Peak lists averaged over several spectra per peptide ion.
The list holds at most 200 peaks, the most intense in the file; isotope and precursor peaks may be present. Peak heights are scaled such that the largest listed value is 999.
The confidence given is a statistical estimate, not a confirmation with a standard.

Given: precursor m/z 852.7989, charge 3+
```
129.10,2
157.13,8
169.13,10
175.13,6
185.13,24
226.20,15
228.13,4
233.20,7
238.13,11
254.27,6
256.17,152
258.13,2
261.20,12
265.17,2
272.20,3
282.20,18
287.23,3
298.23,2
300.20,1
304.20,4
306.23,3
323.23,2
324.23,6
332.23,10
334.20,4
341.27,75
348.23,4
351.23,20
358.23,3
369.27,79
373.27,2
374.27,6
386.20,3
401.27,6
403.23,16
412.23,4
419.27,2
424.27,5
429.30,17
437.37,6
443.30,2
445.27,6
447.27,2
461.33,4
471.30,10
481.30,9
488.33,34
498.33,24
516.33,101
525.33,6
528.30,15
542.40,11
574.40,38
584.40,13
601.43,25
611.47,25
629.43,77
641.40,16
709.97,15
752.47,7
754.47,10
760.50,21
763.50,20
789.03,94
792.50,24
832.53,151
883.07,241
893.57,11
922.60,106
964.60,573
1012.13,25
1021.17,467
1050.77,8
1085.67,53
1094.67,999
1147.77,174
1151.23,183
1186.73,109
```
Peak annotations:
922.60: y8
1147.77: y10
574.40: y10++
760.50: y14++
789.03: y15++
832.53: y16++
883.07: y17++
964.60: y18++
1021.17: y19++
1094.67: y20++
1151.23: y21++
1186.73: y22++
185.13: b2
256.17: b3
369.27: b4
516.33: b5
629.43: b6
792.50: b7
1012.13: y19-H2O++
1085.67: y20-H2O++
351.23: b4-H2O
498.33: b5-H2O
341.27: a4
488.33: a5
601.43: a6
Suggested sequence: SPAIFIYTSGTTGLPKPAILSHER
Posterior probability: 0.99
Competing matches: none found
Mods: none
Molecular formula: C117H186N30O34
Matched intensity: 90%
Protein's organism: Rattus norvegicus

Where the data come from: The origin of the sample is Rattus norvegicus. The method of fragmentation was CID. Fragment tolerance: 0.5 m/z.